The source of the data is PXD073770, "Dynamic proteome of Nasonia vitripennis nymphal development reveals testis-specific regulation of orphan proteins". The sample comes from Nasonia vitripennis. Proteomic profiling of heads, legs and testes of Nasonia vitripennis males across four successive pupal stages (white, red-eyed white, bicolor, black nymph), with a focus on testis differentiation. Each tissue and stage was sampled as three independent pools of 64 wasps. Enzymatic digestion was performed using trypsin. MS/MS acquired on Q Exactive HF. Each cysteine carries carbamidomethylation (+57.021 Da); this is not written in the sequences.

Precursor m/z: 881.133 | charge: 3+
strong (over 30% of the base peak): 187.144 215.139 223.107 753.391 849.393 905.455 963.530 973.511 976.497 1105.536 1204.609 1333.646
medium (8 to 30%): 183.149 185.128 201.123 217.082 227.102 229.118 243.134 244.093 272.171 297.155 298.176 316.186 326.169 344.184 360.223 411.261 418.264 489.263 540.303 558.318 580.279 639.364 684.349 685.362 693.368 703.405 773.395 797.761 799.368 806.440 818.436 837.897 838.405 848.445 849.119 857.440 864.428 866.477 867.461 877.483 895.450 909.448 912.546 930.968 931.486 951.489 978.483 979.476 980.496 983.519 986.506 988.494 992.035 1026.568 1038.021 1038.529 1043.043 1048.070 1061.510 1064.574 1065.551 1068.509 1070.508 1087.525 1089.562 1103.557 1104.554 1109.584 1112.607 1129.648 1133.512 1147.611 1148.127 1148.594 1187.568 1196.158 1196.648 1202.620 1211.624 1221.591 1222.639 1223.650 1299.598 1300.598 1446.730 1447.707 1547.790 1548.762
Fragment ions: a2 223.107, y6 703.405, y20^3 797.761, y13^2 806.440, y7 866.477, y17^2 1048.070, b18-H2O^2 1061.510, y9 1109.584, y19^2 1147.611, y20^2 1196.158
Interpretation: SYPAQLQELELFLDKYSNLLTR
Confidence: 0.90
Theoretical neutral mass: 2640.3799 Da | Bonds covered: 7 of 21 | Protein's organism: Nasonia vitripennis
Further peaks fit a co-eluting peptide: TITLEVEASDTIENVK, charge 2, m/z 881.46; its peaks: b2 215.139, b3 316.186, y3 360.223, y4 489.263, y8 905.455, y10 1105.536, y12 1333.646, y13 1446.730